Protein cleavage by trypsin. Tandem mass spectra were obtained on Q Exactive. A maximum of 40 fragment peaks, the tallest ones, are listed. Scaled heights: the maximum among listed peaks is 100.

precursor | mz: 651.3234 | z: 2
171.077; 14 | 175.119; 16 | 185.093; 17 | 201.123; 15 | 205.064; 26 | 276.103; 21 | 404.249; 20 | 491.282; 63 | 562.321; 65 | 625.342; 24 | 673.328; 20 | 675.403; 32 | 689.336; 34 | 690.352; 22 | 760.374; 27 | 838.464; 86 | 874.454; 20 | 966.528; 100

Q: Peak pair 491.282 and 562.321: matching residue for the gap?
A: The match is alanine (A): gap 71.039, residue mass 71.037.

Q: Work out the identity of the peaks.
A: y10 at 966.528, y8 at 838.464, y6 at 562.321, y5 at 491.282, y7 at 675.403, internal M(+15.99)G at 205.064, internal M(+15.99)GA at 276.103, y4 at 404.249, internal TV at 201.123, b2-H2O at 171.077

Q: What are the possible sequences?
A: STM(+15.99)GAYIASGTVK - confident, 99%